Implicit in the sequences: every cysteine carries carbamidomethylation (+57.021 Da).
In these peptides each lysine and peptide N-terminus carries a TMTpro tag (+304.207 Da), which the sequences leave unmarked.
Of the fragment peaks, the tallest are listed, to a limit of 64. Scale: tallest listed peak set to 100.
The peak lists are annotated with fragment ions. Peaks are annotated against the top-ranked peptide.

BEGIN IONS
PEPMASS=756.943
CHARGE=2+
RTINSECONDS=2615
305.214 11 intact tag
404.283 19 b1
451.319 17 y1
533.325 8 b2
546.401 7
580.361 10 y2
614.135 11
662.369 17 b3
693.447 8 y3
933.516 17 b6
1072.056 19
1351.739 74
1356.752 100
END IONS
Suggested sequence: VEESAIEK (confidence 99%)
PTMs: only the fixed ones
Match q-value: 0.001
From protein: RNA-binding protein 34 (RBM34, P42696)
Organism: Homo sapiens
Observed mass: 1511.871 Da
Order not shown by the fragments: S4-A5

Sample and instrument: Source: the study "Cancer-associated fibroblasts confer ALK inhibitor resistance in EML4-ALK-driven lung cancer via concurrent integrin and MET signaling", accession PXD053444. The origin of the sample is Homo sapiens. Recorded for this sample: run type: fraction series; extract: whole proteome (no phospho-enrichment); tmt channels: vehicle (DMSO) or ALK inhibitor (AL1), monoculture or coculture with fibroblasts, 4 replicates each; fraction: 08. Proteolysis was carried out with trypsin. Tandem mass spectra were obtained on Q Exactive.